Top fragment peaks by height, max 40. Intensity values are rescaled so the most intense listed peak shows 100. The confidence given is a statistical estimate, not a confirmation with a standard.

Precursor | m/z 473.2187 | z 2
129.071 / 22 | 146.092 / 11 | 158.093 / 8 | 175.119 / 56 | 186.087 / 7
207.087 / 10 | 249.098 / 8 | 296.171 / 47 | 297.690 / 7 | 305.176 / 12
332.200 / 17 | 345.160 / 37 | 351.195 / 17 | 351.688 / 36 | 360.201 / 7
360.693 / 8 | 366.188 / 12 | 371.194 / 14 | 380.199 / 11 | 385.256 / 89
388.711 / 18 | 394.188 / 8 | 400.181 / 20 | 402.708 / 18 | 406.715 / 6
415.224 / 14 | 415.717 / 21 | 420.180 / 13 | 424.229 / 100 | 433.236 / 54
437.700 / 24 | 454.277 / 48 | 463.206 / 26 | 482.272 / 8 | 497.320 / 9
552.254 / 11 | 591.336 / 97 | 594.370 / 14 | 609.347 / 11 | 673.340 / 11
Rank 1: AGQHS(+79.97)PLR
ID confidence: confident, 99%
Next best: -
Calculated mass: 944.4229 Da
Mass error: -0.1 ppm
Bonds covered: 5 of 7
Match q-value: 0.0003
Species: Homo sapiens
Precursor neutral mass: 944.423 Da
Stretches of unproven order: G2-Q3, P6-L7
Assignments:
158.093: y1-NH3
175.119: y1
186.087: GQ internal
296.171: y5-H3PO4++
345.160: y5++
360.201: y6-H3PO4++
385.256: y3
388.711: y7-H3PO4++
400.181: y6-H2O++
424.229: precursor-H3PO4++
437.700: y7++
454.277: y4-H3PO4
463.206: b5-H3PO4
552.254: y4
591.336: y5-H3PO4
673.340: b7-H3PO4

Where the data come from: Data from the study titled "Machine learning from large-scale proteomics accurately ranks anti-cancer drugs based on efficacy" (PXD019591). Organism(s): Homo sapiens. Experimental condition: material: cancer cell line. The proteins were cleaved with trypsin. Run on Q Exactive Plus.